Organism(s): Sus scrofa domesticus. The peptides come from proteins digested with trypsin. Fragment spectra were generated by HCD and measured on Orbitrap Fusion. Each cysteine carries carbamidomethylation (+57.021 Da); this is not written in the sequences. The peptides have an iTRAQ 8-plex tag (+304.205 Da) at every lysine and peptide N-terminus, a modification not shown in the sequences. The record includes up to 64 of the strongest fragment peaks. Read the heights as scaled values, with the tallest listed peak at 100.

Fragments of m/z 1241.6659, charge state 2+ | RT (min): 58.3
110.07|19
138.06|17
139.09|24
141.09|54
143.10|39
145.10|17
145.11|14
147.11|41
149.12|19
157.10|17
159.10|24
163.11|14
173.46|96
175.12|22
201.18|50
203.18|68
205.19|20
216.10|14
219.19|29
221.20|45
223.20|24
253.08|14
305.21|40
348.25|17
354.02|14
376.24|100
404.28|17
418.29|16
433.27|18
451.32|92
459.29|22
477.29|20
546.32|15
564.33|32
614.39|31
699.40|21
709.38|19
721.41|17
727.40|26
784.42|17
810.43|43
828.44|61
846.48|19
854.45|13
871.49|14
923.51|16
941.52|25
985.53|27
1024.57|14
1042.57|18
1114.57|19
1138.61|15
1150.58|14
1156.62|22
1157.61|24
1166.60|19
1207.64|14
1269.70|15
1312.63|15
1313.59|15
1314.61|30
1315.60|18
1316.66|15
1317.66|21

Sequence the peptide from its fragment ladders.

Precursor (2+) at m/z 1241.6659: neutral mass 2481.317 Da.

y series, C-terminal end first, starting from the mass of water plus a proton (19.018):
y1 451.32: +432.30 = K(+304.21)
y2 614.39: +163.07 = Y
y4 871.49: +257.10 = a gap that fits A + W, or C(+57.02) + P, or E + Q (order open)
y5 985.53: +114.04 = N
y6 1114.57: +129.04 = E
Gap from the last y ion to MH+: 1367.75 = residues left unassigned

b ladder, starting at 1.007 for a proton, read from the N-terminus:
b1 376.24: +375.23 = A with the terminal +304.21
b2 477.29: +101.05 = T
b3 564.33: +87.04 = S
b4 727.40: +163.07 = Y
b5 828.44: +101.04 = T
b6 941.52: +113.08 = L/I
b7 1042.57: +101.05 = T
b8 1156.62: +114.05 = N
b9 1269.70: +113.08 = L/I

b 1269.70 plus y 1114.57 differs from the neutral mass plus two protons by 99.06 = V

Reading, N- to C-terminus: ATSYTLTNLVEN<gap 257.10>YK (unresolved stretches are given as masses). Any L could be I.

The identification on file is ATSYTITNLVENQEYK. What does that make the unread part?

The gap of 257.10 is QE, calculated 257.101.
The peptide's calculated mass is 2481.321 Da.

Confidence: high, 99%
Fragment matches:
m/z 305.21: whole tag
m/z 348.25: a(1)
m/z 376.24: b(1)
m/z 451.32: y(1)
m/z 459.29: b(2)-18
m/z 477.29: b(2)
m/z 546.32: b(3)-18
m/z 564.33: b(3)
m/z 614.39: y(2)
m/z 699.40: a(4)
m/z 709.38: b(4)-18
m/z 727.40: b(4)
m/z 810.43: b(5)-18
m/z 828.44: b(5)
m/z 854.45: y(4)-17
m/z 871.49: y(4)
m/z 923.51: b(6)-18
m/z 941.52: b(6)
m/z 985.53: y(5)
m/z 1024.57: b(7)-18
m/z 1042.57: b(7)
m/z 1114.57: y(6)
m/z 1138.61: b(8)-18
m/z 1156.62: b(8)
m/z 1269.70: b(9)